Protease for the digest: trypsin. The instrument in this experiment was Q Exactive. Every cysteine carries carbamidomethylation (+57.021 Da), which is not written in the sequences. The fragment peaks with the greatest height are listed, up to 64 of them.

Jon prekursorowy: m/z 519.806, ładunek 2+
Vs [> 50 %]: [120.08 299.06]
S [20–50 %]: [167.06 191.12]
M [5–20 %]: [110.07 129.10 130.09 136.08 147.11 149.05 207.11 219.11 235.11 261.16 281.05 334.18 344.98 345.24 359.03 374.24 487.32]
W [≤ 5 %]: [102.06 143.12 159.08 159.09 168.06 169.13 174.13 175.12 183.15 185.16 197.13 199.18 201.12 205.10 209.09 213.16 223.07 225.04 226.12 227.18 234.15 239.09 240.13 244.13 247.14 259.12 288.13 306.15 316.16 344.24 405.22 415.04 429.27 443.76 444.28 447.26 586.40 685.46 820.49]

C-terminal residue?
Lysine, K.

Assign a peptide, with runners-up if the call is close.
1. FASFVLLNK [secure, 99%]

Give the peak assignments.
| m/z | ion |
|---|---|
| 120.08 | imm F |
| 129.10 | y1-H2O |
| 130.09 | y1-NH3 |
| 147.11 | y1 |
| 159.08 | AS internal |
| 185.16 | VL-CO internal |
| 191.12 | a2 |
| 199.18 | LL-CO internal |
| 207.11 | SF-CO internal |
| 213.16 | VL internal |
| 219.11 | b2 |
| 227.18 | LL internal |
| 235.11 | SF internal |
| 244.13 | y2-NH3 |
| 247.14 | FV internal |
| 261.16 | y2 |
| 288.13 | b3-H2O |
| 306.15 | b3 |
| 316.16 | SFV-H2O internal |
| 334.18 | SFV internal |
| 374.24 | y3 |
| 405.22 | ASFV internal |
| 447.26 | SFVL internal |
| 487.32 | y4 |
| 586.40 | y5 |
| 820.49 | y7 |

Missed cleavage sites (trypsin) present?
Zero.